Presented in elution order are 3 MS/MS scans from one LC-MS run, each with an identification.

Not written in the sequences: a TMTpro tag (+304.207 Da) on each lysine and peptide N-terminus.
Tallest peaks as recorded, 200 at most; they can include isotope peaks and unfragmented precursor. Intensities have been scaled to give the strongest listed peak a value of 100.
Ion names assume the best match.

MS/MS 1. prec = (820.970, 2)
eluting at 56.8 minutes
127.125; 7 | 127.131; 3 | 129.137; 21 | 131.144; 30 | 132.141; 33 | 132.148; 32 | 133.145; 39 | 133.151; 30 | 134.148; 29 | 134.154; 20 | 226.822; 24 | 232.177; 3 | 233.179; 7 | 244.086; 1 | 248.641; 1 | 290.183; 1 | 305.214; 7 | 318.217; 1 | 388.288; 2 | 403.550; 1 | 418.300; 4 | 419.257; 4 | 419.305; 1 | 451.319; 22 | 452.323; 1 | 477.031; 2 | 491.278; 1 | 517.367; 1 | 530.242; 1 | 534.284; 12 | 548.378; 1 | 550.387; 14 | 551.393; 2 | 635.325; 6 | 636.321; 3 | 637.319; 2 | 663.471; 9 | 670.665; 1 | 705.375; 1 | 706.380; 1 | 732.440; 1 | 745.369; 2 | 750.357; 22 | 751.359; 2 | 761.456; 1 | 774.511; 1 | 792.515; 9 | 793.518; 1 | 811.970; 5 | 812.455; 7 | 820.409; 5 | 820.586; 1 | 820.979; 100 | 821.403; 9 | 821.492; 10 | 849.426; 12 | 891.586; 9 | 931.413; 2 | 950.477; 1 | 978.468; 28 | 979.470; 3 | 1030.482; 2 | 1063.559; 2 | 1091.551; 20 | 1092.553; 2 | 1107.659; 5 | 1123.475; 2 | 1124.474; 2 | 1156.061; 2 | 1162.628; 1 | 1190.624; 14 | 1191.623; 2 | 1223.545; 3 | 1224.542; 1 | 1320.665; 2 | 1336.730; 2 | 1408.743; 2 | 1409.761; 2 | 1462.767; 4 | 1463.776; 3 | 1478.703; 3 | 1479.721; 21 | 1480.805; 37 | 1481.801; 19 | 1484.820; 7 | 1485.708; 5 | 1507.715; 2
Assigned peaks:
133.145 tag reporter
132.141 tag reporter
132.148 tag reporter
131.144 tag reporter
133.151 tag reporter
134.148 tag reporter
978.468 b6
451.319 y1
750.357 b4
129.137 tag reporter
134.154 tag reporter
1091.551 b7
550.387 y2
1190.624 b8
849.426 b5
534.284 b2
792.515 y4
663.471 y3
891.586 y5
127.125 tag reporter
305.214 whole tag
812.455 prec-NH3²⁺
635.325 b3
811.970 prec-H2O²⁺
1107.659 y7
419.257 b1
127.131 tag reporter
979.470 b6 isotope
1191.623 b8 isotope
751.359 b4 isotope
1063.559 a7
551.393 y2 isotope
1092.553 b7 isotope
774.511 y4-H2O
950.477 a6
1162.628 a8
793.518 y4 isotope
452.323 y1 isotope
Proposed peptide: NDTDVEIVK (secure)
Modifications: only the fixed ones
Elemental formula: C59[13C]14H123N13[15N]4O24
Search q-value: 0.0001

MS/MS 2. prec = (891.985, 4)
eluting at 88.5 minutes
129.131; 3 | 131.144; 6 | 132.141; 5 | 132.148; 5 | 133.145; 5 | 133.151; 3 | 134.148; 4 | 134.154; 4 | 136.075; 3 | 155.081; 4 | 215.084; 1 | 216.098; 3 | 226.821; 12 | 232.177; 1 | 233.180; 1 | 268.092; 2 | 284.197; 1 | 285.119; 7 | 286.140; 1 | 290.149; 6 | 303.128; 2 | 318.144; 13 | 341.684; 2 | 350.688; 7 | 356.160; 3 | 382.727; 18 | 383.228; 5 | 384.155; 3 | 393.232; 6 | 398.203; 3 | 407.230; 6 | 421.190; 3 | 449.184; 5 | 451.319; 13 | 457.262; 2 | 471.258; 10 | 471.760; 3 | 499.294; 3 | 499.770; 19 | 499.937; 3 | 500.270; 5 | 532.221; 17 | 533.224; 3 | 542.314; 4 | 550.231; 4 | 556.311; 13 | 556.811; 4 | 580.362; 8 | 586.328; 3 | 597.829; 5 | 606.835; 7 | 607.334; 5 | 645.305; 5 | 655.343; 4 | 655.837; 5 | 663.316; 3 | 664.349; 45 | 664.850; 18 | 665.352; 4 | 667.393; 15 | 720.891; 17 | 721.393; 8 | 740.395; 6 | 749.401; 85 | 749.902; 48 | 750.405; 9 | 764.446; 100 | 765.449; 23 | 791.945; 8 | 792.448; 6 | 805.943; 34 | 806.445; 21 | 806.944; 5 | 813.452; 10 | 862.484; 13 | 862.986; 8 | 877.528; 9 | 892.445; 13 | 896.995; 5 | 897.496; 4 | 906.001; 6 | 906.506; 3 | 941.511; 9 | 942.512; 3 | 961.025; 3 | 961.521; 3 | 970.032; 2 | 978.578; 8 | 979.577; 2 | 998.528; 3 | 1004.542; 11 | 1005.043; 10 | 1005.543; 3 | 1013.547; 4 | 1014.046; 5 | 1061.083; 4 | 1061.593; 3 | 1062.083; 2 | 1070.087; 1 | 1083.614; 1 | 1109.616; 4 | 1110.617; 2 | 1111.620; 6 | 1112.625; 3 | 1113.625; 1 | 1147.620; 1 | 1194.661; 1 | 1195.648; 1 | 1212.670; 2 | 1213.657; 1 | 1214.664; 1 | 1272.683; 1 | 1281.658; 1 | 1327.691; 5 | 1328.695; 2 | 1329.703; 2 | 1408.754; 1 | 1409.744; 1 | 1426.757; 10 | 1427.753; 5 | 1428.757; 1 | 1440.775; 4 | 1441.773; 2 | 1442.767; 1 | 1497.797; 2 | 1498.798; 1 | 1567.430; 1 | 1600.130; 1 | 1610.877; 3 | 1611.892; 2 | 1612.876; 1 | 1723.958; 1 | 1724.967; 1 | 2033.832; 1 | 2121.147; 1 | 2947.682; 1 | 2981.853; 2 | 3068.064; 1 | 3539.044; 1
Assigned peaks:
764.446 y4
749.401 b12²⁺
749.902 b12²⁺ isotope
664.349 b10²⁺
805.943 b13²⁺
765.449 y4 isotope
806.445 b13²⁺ isotope
499.770 b7²⁺
664.850 b10²⁺ isotope
382.727 y4²⁺
720.891 b11²⁺
667.393 y3
451.319 y1
556.311 b8²⁺
862.484 b14²⁺
318.144 internal PGY
1004.542 b17-H2O²⁺
471.258 b6²⁺
1426.757 y10
1005.043 b17-H2O²⁺ isotope
813.452 b5
750.405 b12²⁺ 2nd isotope
941.511 b6
877.528 y5
721.393 b11²⁺ isotope
580.362 y2
862.986 b14²⁺ isotope
978.578 y6
285.119 internal SQS-H2O
606.835 b9²⁺
350.688 b4²⁺
1111.620 b8
906.001 b15²⁺
407.230 b5²⁺
740.395 b12-H2O²⁺
131.144 tag reporter
133.145 tag reporter
806.944 b13²⁺ 2nd isotope
896.995 b15-H2O²⁺
500.270 b7²⁺ isotope
449.184 internal PGYM
1014.046 b17²⁺ isotope
655.837 b10-NH3²⁺
132.148 tag reporter
1327.691 b10
132.141 tag reporter
1427.753 y10 isotope
597.829 b9-H2O²⁺
383.228 y4²⁺ isotope
607.334 b9²⁺ isotope
897.496 b15-H2O²⁺ isotope
155.081 internal PG
665.352 b10²⁺ 2nd isotope
655.343 b10-H2O²⁺
134.148 tag reporter
1061.083 b18-H2O²⁺
1013.547 b17²⁺
134.154 tag reporter
1109.616 y7
556.811 b8²⁺ isotope
1440.775 b11
550.231 internal PGYMT
133.151 tag reporter
136.075 imm. Y
1112.625 b8 isotope
942.512 b6 isotope
471.760 b6²⁺ isotope
499.294 b2
961.025 b16-H2O²⁺
1061.593 b18-H2O²⁺ isotope
663.316 internal PGYMTL
1610.877 b13
586.328 b3
998.528 b7
129.131 tag reporter
961.521 b16-H2O²⁺ isotope
906.506 b15²⁺ isotope
1005.543 b17-H2O²⁺ 2nd isotope
216.098 internal SQ
979.577 y6 isotope
1212.670 b9
303.128 internal SQS
1328.695 b10 isotope
1497.797 b12
341.684 b4-H2O²⁺
1441.773 b11 isotope
970.032 b16²⁺
1611.892 b13 isotope
1329.703 b10 2nd isotope
1110.617 y7 isotope
1498.798 b12 isotope
1083.614 a8
1070.087 b18²⁺
1272.683 y8
1724.967 b14 isotope
284.197 internal LGL
1723.958 b14
1113.625 b8 2nd isotope
286.140 internal DLG
1408.754 y10-H2O
1428.757 y10 2nd isotope
1195.648 b9-NH3
1194.661 b9-H2O
1442.767 b11 2nd isotope
2121.147 b18-H2O
Proposed peptide: GHSNIQGLTDLGLLSQSLPGYMTLPSEK (secure)
Modifications: only the fixed ones
Elemental formula: C145[13C]14H260N36[15N]4O49S
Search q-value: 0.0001

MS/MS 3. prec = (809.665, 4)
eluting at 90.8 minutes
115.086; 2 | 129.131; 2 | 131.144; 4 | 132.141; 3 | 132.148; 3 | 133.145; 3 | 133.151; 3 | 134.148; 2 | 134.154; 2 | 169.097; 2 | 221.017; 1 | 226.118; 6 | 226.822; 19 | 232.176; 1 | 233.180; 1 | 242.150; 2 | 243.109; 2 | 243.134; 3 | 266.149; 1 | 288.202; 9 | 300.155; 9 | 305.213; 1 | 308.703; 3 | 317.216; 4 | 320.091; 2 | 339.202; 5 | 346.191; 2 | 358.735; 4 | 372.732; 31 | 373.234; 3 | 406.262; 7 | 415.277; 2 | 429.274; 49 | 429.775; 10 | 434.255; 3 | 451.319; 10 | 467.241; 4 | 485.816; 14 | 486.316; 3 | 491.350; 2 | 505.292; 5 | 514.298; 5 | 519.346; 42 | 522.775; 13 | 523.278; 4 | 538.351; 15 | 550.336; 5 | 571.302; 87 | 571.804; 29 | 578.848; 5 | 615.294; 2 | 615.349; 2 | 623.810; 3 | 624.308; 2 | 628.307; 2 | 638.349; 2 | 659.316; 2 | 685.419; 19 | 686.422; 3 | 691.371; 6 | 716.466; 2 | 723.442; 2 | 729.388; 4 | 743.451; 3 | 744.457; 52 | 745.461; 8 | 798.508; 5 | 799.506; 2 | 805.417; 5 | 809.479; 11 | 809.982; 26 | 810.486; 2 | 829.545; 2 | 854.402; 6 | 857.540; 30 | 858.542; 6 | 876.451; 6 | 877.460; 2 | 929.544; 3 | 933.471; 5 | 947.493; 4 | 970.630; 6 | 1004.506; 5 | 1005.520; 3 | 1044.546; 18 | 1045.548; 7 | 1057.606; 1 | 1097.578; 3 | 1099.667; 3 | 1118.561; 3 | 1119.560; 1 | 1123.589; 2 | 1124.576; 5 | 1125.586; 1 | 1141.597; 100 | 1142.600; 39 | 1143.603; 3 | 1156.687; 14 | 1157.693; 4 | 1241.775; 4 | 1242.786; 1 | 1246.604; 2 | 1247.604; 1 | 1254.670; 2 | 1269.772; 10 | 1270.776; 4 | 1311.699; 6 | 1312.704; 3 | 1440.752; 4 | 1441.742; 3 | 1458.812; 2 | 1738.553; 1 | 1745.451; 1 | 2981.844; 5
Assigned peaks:
685.419 y3
538.351 y2
451.319 y1
406.262 a1
691.371 b3
805.417 b4
505.292 b2
933.471 b5
798.508 y4
1004.506 b6
131.144 tag reporter
686.422 y3 isotope
133.145 tag reporter
132.148 tag reporter
133.151 tag reporter
929.544 y5
132.141 tag reporter
434.255 b1
1118.561 b7
1246.604 b8
134.148 tag reporter
134.154 tag reporter
799.506 y4 isotope
129.131 tag reporter
1119.560 b7 isotope
1057.606 y6
1247.604 b8 isotope
305.213 whole tag
Proposed peptide: EAWNQANQSGAM[+15.9949]GDLTALQMIFSK (probable)
Modifications: oxidation on M12
Elemental formula: C128[13C]14H225N33[15N]4O44S2
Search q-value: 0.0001

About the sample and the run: Digest: trypsin. The mass spectrometer was Orbitrap Fusion Lumos.